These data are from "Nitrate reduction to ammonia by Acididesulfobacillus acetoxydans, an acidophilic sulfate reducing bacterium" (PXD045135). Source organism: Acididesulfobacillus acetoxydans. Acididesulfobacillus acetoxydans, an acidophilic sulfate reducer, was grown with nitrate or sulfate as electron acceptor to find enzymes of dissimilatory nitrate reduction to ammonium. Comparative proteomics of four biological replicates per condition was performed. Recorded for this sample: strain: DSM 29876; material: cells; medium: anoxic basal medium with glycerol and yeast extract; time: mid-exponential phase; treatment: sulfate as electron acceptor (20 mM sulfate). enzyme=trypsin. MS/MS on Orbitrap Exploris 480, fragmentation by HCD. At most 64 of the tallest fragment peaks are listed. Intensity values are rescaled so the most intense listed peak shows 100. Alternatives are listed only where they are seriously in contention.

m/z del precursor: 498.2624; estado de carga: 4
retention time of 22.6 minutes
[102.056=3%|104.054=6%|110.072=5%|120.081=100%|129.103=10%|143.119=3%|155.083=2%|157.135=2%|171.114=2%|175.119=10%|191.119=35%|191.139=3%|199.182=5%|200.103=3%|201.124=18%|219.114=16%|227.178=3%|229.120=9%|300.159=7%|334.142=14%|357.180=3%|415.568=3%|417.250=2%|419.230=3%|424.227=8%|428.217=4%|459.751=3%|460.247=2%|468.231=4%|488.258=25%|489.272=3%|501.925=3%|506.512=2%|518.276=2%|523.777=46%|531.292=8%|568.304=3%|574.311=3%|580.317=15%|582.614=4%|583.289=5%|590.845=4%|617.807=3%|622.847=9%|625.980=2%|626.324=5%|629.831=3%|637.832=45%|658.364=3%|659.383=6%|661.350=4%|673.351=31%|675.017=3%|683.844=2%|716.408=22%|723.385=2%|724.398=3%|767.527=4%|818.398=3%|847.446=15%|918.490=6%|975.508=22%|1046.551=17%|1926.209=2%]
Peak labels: [(102.056, "imm(E)"), (104.054, "imm(M)"), (175.119, "y1"), (199.182, "a2"), (227.178, "b2"), (415.568, "y10^3+"), (468.231, "y7^2+"), (574.311, "y9^2+"), (590.845, "y10-64^2+"), (622.847, "y10^2+"), (626.324, "y16^3+"), (658.364, "y11^2+")]
First choice: LLDSDMAPLVAREM(ox)EKR (confidence 90%)
Chemical formula: C83H144N24O28S2 | Bond coverage: 7 of 16 | Taxon: Acididesulfobacillus acetoxydans | Neutral mass: 1989.020 Da | Order taken from the database: D3-M6, L9-V10, A11-K16